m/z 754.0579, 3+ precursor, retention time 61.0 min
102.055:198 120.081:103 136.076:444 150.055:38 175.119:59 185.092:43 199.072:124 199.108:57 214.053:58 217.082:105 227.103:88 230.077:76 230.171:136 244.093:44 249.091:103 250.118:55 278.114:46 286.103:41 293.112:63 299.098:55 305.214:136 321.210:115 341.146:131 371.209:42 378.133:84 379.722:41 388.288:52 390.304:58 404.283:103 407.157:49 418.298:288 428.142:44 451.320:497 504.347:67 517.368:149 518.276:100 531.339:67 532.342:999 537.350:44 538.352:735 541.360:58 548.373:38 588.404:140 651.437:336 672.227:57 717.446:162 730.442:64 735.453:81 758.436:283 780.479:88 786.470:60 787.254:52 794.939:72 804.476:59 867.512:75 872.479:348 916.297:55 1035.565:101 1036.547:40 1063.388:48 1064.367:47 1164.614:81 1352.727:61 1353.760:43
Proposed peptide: [+304.2071]-LNPENYENDSELSK[+304.2071]
Conf.: 0.99
Next best: none
Mods: a TMTpro tag on the N-terminus and a TMTpro tag on K14 | Elemental formula: C85[13C]14H156N20[15N]4O35 | Calculated mass: 2259.1516 Da | Matched intensity: 67% | Backbone bonds with an ion: 9 of 13 | Residues whose order the peaks leave open: P3-E4, Y6-D9
What each peak is:
ion	m/z
y1	451.32
y2	538.35
y3	651.44
y4	780.48
y5	867.51
b1	418.30
b2	532.34
b4	758.44
b5	872.48
a1	390.30
a2	504.35
a4	730.44
int. SE-H2O	199.07
int. PE-CO	199.11
int. SE	217.08
int. PE	227.10
int. ND	230.08
int. EN	244.09
int. NY-CO	250.12
int. NY	278.11
int. YE	293.11
int. NPE	341.15
int. ENY	407.16
imm E	102.06
imm Y	136.08
intact tag	305.21

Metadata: Source species: Arabidopsis thaliana. The sample: material: seedlings; medium: MS solid medium. Cleavage enzyme: trypsin. Acquisition: HCD on Q Exactive HF.